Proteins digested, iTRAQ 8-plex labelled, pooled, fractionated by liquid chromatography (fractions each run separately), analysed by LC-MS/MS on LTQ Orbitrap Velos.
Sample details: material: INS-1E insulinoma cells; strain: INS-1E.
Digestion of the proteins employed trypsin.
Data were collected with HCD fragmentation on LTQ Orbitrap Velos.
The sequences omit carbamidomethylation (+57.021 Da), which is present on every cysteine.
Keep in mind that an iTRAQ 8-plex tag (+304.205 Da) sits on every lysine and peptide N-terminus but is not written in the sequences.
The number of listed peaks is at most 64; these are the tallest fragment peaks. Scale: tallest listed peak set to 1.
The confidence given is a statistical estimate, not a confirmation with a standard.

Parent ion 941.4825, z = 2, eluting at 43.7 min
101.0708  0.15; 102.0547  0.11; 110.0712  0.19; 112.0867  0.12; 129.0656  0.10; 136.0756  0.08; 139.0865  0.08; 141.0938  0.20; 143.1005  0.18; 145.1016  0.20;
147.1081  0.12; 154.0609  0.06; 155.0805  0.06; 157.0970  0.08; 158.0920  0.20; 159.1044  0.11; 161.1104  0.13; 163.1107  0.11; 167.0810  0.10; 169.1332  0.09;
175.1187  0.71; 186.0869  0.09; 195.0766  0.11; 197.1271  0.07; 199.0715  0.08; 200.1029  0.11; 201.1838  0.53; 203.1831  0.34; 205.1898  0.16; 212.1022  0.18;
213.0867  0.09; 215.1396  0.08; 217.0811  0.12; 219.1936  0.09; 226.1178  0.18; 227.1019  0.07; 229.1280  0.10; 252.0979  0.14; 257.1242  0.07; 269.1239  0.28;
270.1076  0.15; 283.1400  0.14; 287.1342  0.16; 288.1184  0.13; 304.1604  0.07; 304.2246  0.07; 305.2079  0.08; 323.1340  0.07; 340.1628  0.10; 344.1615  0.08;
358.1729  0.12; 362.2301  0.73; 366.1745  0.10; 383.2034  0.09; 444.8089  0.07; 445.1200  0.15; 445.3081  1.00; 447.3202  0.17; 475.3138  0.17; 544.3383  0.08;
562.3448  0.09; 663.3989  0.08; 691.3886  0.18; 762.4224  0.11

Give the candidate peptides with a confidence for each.
GLSEAAGQTAQM(ox)LER
How sure: almost certain, 99%

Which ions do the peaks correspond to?
362.2301 = b1 | 175.1187 = y1 | 158.0920 = y1-NH3 | 691.3886 = b4 | 475.3138 = b2 | 447.3202 = a2 | 287.1342 = y2-NH3 | 101.0708 = Imm-Q | 270.1076 = internal SEA-H2O | 288.1184 = internal SEA | 358.1729 = internal AGQT | 112.0867 = Imm-R-NH3 | 200.1029 = internal AAG | 102.0547 = Imm-E | 762.4224 = b5 | 562.3448 = b3 | 305.2079 = cleaved tag | 544.3383 = b3-H2O | 663.3989 = a4 | 304.1604 = y2 | 257.1242 = internal AGQ

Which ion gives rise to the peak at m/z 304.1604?
m/z 304.1604 is assigned as y2, that is, the last 2 residues (ER), charge 1+.